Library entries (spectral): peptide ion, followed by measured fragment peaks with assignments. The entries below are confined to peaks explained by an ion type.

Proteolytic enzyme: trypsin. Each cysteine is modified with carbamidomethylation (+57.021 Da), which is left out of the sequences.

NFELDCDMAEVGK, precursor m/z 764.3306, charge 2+
84.046 31 Imm-E-H2O
84.077 43 Imm-K-NH3
86.093 81 Imm-L/I
120.080 75 Imm-F
129.102 68 y1-H2O
186.122 31 y2-H2O
204.130 69 y2
234.123 100 a2
245.091 74 b2-NH3
262.113 45 b2
286.181 25 y3-NH3
391.154 26 b3
414.243 37 y4-H2O
503.269 49 y5
522.119 20 internal DCDM
909.393 25 y8
1024.405 19 y9
1137.490 25 y10
Confidence in the match: very high

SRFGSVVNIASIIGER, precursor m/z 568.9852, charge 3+
120.081 3 Imm-F
158.092 4 y1-NH3
159.076 2 internal AS
173.129 8 internal SI-CO
175.119 24 y1
183.114 2 internal SI-H2O
187.072 2 internal GE
199.143 1 internal VV
200.139 17 internal NI-CO
201.124 6 internal SI
214.118 16 internal VN
227.114 2 b2-NH3
228.135 7 internal NI
254.149 8 internal IAS-H2O
272.160 3 internal IAS
344.156 8 y3-NH3
361.183 30 y3
457.243 4 y4-NH3
474.267 49 y4
517.251 2 b5-H2O
535.261 10 b5
587.351 21 y5
606.337 23 a6
616.317 3 b6-H2O
634.330 61 b6
656.375 2 y6-H2O
674.382 93 y6
705.408 15 a7
727.412 9 y7-H2O
733.396 40 b7
745.420 93 y7
819.452 8 a8
847.442 100 b8
858.505 12 y8
932.532 11 a9
960.522 8 b9
972.548 12 y9
1100.585 7 b11-H2O
1101.580 9 b11-H2O 13C
Confidence in the match: very high